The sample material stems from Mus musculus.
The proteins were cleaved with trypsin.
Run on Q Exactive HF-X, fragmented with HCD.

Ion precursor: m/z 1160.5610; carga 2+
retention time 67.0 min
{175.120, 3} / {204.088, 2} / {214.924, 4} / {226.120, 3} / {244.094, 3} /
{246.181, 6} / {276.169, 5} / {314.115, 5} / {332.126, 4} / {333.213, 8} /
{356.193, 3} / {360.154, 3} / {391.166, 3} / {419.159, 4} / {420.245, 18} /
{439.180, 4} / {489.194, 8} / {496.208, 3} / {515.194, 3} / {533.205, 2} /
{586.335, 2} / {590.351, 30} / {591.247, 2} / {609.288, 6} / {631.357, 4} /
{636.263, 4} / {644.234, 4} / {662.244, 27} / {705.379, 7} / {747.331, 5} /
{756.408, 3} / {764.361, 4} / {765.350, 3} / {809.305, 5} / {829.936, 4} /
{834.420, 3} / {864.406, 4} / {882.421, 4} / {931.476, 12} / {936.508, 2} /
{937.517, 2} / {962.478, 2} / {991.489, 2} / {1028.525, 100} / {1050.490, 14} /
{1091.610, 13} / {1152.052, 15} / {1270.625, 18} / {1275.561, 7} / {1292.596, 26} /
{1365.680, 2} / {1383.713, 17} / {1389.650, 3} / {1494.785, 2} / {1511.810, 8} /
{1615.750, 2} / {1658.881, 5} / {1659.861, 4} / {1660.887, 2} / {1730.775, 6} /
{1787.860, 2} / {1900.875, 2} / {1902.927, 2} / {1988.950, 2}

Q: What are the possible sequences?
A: [+42.0106]-MTGSNEFKLNQPPEDGISSVK
Estimated confidence: 0.99

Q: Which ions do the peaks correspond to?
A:
1028.53  y10
590.35  y6
662.24  b6
1292.60  b11
1270.63  y12
420.25  y4
1383.71  y13
1152.05  prec-NH3 2+
1050.49  b9
931.48  y9
1511.81  y14
333.21  y3
705.38  y7
1275.56  b11-NH3
1730.78  b15
609.29  int PPEDGI
246.18  y2
276.17  int FK
809.31  b7
314.12  b3-H2O
1658.88  y15
332.13  b3
439.18  int PPED
644.23  b6-H2O
829.94  y15 2+
419.16  b4
391.17  a4
1389.65  b12
515.19  b5-H2O
756.41  y14 2+
244.09  int NE
226.12  int QP
360.15  int TGSN
356.19  int LNQ
834.42  y8
1900.88  b17
533.21  b5
1615.75  b14
1494.79  y14-NH3

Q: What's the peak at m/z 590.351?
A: The identity of the m/z 590.351 peak is y6: the last 6 residues (GISSVK), charge 1+.

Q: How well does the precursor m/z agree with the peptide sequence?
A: By calculation the m/z is 1160.5599, which means an error of +0.9 ppm.